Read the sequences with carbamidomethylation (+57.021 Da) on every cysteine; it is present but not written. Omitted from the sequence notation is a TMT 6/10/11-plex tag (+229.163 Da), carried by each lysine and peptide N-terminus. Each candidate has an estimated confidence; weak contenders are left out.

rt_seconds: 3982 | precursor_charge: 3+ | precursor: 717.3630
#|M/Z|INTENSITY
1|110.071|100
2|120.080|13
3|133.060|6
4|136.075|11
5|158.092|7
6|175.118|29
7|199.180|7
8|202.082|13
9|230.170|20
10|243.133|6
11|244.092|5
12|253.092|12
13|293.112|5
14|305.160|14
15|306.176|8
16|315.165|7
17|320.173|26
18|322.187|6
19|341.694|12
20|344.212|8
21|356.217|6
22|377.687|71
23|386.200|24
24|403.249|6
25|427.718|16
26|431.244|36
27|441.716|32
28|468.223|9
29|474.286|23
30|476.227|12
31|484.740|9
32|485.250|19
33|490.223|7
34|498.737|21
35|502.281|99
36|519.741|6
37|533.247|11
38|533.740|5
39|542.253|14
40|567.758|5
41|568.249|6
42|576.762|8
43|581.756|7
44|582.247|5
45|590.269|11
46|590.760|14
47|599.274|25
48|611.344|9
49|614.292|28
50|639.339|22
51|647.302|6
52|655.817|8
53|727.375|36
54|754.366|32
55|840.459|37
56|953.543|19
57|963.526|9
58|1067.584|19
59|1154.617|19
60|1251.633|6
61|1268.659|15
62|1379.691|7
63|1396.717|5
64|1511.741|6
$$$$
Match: NSAHDQNSNLLIEYFR
P(correct): 0.99
Elemental formula: C91[13C]4H145N26[15N]O30; Theoretical neutral mass: 2149.0755 Da; Bonds covered: 15 of 15; Measured neutral mass: 2149.067 Da; Order taken from the database: none
Fragment annotation: H immonium 110.071 | F immonium 120.080 | Y immonium 136.075 | y1-NH3 158.092 | y1 175.118 | int. NS 202.082 | cleaved tag 230.170 | int. IE 243.133 | int. DQ 244.092 | int. HD 253.092 | int. EY 293.112 | y2-NH3 305.160 | int. SNL 315.165 | b4 2+ 320.173 | y2 322.187 | b1 344.212 | int. LIE 356.217 | b5 2+ 377.687 | a2 403.249 | b2 431.244 | b6 2+ 441.716 | y3-NH3 468.223 | a3 474.286 | y3 485.250 | b7-NH3 2+ 490.223 | b7 2+ 498.737 | b3 502.281 | b8-H2O 2+ 533.247 | b8-NH3 2+ 533.740 | b8 2+ 542.253 | b9-H2O 2+ 590.269 | b9-NH3 2+ 590.760 | b9 2+ 599.274 | a4 611.344 | y4 614.292 | b4 639.339 | b10-NH3 2+ 647.302 | b10 2+ 655.817 | y5 727.375 | b5 754.366 | y6 840.459 | y7 953.543 | y8 1067.584 | y9 1154.617 | y10-NH3 1251.633 | y10 1268.659 | y11-NH3 1379.691 | y11 1396.717 | y12 1511.741

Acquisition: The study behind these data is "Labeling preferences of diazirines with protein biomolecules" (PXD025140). Sample organism: Homo sapiens. Conditions of this sample: strain: SK-N-SH; material: cells; extract: streptavidin enrichment of probe-labelled proteins, tryptic peptides; fraction: fraction 3. Enzyme used for proteolysis: trypsin. Fragmentation: HCD; instrument: Orbitrap Fusion.